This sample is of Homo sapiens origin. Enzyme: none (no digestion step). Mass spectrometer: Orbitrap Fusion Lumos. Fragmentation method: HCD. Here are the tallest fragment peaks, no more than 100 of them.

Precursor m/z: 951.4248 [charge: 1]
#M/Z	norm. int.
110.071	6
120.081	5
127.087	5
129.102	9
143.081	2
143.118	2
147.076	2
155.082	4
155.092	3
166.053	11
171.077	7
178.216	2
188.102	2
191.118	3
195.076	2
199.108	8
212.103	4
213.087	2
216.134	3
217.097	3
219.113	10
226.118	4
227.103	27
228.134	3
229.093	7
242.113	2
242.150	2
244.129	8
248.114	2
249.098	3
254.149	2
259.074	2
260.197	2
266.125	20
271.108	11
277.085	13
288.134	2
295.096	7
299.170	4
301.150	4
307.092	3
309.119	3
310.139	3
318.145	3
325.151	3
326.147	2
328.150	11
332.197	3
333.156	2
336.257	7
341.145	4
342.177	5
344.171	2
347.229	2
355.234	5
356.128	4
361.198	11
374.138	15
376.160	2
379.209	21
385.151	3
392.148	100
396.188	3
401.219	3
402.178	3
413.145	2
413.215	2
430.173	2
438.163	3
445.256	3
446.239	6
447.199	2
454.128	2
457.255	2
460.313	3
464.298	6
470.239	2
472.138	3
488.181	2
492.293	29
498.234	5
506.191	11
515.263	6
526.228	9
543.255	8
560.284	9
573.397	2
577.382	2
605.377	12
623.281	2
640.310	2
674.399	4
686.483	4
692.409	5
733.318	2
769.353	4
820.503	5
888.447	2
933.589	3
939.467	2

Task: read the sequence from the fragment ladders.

The precursor at m/z 951.4248, charge 1+, has a neutral mass of 950.418 Da.

y series from the C-terminal end, starting value H2O + H+ (19.018):
y1 166.053: +147.035 = M(+15.99)
y2 295.096: +129.043 = E
y3 392.148: +97.052 = P
y4 506.191: +114.043 = N
y6 733.318: +227.127 = a gap that fits A + R, or L/I + N, or Q + V (order open)
Delta (MH+ - last y): 218.11 = a gap that fits A + F (order open)

From a start of one proton (1.007), the b ions read from the N-terminal end:
b2 219.113: +218.106 = a gap that fits A + F (order open)
b3 332.197: +113.084 = L/I
b4 446.239: +114.042 = N
b5 560.284: +114.045 = N
Step from the final b ion to the whole peptide (MH+ - H2O): 373.13 = residues left unassigned

Reading, N- to C-terminus: <gap 218.106>LNNPEM(+15.99) (unresolved stretches are given as masses). L = Leu or Ile.

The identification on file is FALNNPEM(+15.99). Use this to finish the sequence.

218.106: FA, 218.106 by calculation
The peptide's calculated mass is 950.417 Da.

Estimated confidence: 0.99
Marked peaks:
imm F	120.081
y1	166.053
a2	191.118
b2	219.113
y2-18	277.085
y2	295.096
internal-ALN	299.170
internal-NNP	326.147
y3-64	328.150
b3	332.197
internal-NPE	341.145
internal-LNN	342.177
y3-18	374.138
y3	392.148
internal-ALNN	413.215
b4	446.239
y4-18	488.181
y4	506.191
b5-17	543.255
b5	560.284
b6-17	640.310
y6	733.318
b7-17	769.353